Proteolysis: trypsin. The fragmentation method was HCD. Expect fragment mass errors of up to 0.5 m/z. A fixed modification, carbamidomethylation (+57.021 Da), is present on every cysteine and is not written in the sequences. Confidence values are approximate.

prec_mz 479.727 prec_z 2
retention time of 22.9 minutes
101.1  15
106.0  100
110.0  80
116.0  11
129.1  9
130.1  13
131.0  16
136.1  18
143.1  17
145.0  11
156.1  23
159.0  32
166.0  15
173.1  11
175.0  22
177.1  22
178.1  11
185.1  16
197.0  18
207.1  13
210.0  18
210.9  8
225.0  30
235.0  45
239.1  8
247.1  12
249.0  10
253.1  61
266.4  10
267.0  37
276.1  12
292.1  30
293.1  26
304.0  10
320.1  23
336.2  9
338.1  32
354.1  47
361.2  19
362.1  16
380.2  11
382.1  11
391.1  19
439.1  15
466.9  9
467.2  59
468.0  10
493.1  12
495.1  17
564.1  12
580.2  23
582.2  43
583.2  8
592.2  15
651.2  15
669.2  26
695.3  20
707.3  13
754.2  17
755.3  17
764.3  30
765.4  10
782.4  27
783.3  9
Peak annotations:
106.0: y1 +S
177.1: y2 +A
338.1: b3 +ISH
467.2: b4 +E
580.2: b5 +L
695.3: b6 +D
782.4: b7 +S
159.0: y2-H2O
320.1: b3-H2O
764.3: b7-H2O
173.1: a2
110.0: Imm-H
468.0: b4 isotope
765.4: b7-H2O isotope
783.3: b7 isotope
Proposed peptide: ISHELDSAS (99%)
Calculated monoisotopic mass: 957.4403 Da; Matched intensity: 35%; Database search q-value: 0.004; Observed mass: 957.439 Da; Residues the ladder does not order: I1-H3